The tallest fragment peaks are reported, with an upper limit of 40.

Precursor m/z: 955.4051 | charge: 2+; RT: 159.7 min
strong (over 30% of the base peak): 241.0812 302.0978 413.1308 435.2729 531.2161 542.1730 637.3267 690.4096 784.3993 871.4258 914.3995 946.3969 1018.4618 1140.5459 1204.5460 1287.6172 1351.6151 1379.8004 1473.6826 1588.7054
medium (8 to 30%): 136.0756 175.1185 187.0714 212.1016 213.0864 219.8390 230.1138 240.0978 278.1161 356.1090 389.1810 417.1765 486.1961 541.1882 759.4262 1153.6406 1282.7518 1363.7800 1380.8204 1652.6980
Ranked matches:
* QEDGEFWM[Oxidation]SFSDFLR - 99%
Share of listed intensity explained: 72%
Precursor neutral mass: 1908.796 Da
Order not fixed by the main ion series: Q1-E2, D3-E5, S11-D12, F13-L14
Ions assigned: 871.43 = y7, 1140.55 = y9-CH4SO, 1287.62 = y10-CH4SO, 1204.55 = y9, 542.17 = b5-NH3, 1018.46 = y8, 435.27 = y3, 302.10 = EDG internal, 637.33 = y5, 241.08 = b2-NH3, 946.40 = prec-H2O^2, 1588.71 = y13-CH4SO, 784.40 = y6, 1351.62 = y10, 413.13 = b4-NH3, 1473.68 = y12-CH4SO, 175.12 = y1, 187.07 = GE internal, 356.11 = b3-NH3, 541.19 = b5-H2O, 240.10 = b2-H2O, 1652.70 = y13, 230.11 = a2

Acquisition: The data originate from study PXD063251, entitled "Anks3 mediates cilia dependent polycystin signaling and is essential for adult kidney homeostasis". The sample was prepared from Mus musculus. Experimental condition: strain: Pkd1 flox/flox; Pax8rtTA; TetOCre; material: primary kidney cell culture; extract: anti-Anks3 immunoprecipitate, 75 kDa gel band. Protein cleavage by trypsin. Instrument for these spectra: Q Exactive Plus.